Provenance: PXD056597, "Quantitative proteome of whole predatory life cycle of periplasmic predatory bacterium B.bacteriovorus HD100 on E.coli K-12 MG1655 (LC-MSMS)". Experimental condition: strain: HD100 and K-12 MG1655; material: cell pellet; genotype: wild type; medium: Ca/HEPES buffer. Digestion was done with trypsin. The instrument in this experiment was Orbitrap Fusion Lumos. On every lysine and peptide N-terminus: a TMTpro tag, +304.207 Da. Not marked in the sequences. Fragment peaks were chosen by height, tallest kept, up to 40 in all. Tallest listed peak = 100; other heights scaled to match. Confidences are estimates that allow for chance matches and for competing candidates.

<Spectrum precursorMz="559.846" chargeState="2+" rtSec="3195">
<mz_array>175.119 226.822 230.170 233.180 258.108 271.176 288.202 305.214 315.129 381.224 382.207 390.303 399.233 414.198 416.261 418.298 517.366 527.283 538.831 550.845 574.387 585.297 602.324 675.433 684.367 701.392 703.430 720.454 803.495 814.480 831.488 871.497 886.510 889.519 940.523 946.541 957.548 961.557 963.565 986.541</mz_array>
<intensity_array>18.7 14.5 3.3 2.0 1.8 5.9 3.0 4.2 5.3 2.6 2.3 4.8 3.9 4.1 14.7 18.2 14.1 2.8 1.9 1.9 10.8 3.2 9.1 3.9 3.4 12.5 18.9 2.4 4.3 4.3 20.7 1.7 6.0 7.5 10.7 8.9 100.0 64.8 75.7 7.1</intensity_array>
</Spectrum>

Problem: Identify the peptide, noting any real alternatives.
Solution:
* LVGEQLR - 0.98

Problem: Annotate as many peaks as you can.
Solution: 175.119 -> y(1), 288.202 -> y(2), 416.261 -> y(3), 602.324 -> y(5), 701.392 -> y(6), 418.298 -> b(1), 517.366 -> b(2), 574.387 -> b(3), 703.430 -> b(4), 831.488 -> b(5), 271.176 -> y(2)-NH3, 399.233 -> y(3)-NH3, 585.297 -> y(5)-NH3, 684.367 -> y(6)-NH3, 390.303 -> a(1), 675.433 -> a(4), 803.495 -> a(5), 550.845 -> p-H2O 2+, 315.129 -> int. GEQ, 414.198 -> int. VGEQ, 305.214 -> cleaved tag